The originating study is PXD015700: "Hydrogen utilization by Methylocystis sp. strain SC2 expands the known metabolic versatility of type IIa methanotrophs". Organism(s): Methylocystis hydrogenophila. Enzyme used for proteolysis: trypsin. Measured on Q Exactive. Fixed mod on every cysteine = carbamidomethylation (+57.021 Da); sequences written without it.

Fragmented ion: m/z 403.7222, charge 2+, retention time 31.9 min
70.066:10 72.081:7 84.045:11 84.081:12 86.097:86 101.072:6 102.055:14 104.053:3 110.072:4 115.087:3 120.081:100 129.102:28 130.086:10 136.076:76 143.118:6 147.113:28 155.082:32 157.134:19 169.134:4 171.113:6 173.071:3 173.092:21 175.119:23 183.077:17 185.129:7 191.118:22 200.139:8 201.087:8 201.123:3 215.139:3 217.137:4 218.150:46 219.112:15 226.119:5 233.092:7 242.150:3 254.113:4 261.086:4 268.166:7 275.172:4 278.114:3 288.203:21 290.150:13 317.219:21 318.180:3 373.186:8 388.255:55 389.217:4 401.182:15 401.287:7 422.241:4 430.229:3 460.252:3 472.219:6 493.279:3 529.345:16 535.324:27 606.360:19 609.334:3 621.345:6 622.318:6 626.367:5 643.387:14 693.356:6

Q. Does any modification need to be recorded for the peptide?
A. No, none to report.

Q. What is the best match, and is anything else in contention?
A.
1) EAAFAVAK (high, 99%)

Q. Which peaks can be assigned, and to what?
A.
72.081 → imm V
84.045 → imm E-H2O
84.081 → imm K-NH3
102.055 → a1
120.081 → imm F
129.102 → y1-H2O
130.086 → y1-NH3
143.118 → int(AV-CO)
147.113 → y1
171.113 → int(AV)
173.092 → a2
183.077 → b2-H2O
191.118 → int(AF-CO)
200.139 → y2-H2O
201.087 → b2
201.123 → y2-NH3
218.150 → y2
219.112 → int(AF)
242.150 → int(AVA)
254.113 → b3-H2O
268.166 → y5 2+
290.150 → int(AAF)
317.219 → y3
318.180 → int(FAV)
388.255 → y4
389.217 → int(AFAV)
401.182 → b4-H2O
472.219 → b5-H2O
535.324 → y5
606.360 → y6
Likely interfering peptide: LAEAFGAK/2 at m/z 403.72, with b2 185.129, y3 275.172, y4 422.241, y5 493.279, y6 622.318, y7 693.356